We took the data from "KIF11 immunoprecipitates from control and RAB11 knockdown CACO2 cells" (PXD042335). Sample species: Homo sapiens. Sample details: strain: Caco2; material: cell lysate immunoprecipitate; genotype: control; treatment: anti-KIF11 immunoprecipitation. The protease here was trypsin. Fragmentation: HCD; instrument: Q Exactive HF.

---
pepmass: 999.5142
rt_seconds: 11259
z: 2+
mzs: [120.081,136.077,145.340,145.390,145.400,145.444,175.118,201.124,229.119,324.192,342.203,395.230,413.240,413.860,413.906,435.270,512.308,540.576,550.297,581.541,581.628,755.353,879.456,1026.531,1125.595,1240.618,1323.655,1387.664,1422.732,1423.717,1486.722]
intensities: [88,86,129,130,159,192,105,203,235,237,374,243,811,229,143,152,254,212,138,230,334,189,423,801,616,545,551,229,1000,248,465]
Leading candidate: EVIAVVM(+15.99)DVFTDIDIFR
Assignment confidence: 0.99
Mods: oxidation on M7
Calculated mass: 1997.0180 Da
Share of listed intensity explained: 77%
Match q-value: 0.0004
Source protein: Protein FAM83D (FAM83D, Q9H4H8)
Residues: 161-177
Species: Homo sapiens
Measured neutral mass: 1997.014 Da
Peaks accounted for: 175.118 (y1), 435.270 (y3), 550.297 (y4), 879.456 (y7), 1026.531 (y8), 1125.595 (y9), 1240.618 (y10), 1387.664 (y11), 1486.722 (y12), 229.119 (b2), 342.203 (b3), 413.240 (b4), 512.308 (b5), 1323.655 (y11-CH4SO), 1422.732 (y12-CH4SO), 324.192 (b3-H2O), 395.230 (b4-H2O), 201.124 (a2), 120.081 (F immonium)